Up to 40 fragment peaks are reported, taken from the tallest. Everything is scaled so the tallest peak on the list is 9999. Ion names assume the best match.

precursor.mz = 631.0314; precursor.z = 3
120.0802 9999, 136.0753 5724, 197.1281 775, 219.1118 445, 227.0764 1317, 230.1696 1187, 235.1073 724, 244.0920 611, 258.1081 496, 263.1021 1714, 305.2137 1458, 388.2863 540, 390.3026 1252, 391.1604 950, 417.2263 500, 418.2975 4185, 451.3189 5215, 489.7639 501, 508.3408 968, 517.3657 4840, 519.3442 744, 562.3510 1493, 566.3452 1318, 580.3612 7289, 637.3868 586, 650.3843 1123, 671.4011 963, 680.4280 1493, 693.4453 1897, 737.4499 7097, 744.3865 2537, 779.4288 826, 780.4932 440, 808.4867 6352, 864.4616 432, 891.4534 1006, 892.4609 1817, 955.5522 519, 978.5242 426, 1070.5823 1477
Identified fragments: y(1) +K[TMTpro] = 451.3189, y(2) +E = 580.3612, y(3) +I = 693.4453, b(1) +[TMTpro]-I = 418.2975, b(2) +V = 517.3657, b(3) +Y = 680.4280, b(4) +G = 737.4499, b(5) +A = 808.4867, b(6) +F = 955.5522, b(7) +D = 1070.5823, y(2)-H2O = 562.3510, a(1) = 390.3026, a(5) = 780.4932, int AF = 219.1118, int FD-CO = 235.1073, int DQ = 244.0920, int FD = 263.1021, int FDQ = 391.1604, immonium F = 120.0802, immonium Y = 136.0753, intact tag = 305.2137
Best candidate: [TMTpro]-IVYGAFDQIEK[TMTpro] 0.99
Modifications: a TMTpro tag on the N-terminus and a TMTpro tag on K11; Theoretical neutral mass: 1890.0748 Da; Intensity explained: 78%; Cleavages seen: 10 of 10; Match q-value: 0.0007; Observed mass: 1890.072 Da; Order not shown by the fragments: none

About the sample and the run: Proteins were cut into peptides with trypsin. These spectra were measured on Orbitrap Exploris 480. Fragments with a clear isotope pattern were recalculated as singly charged ions.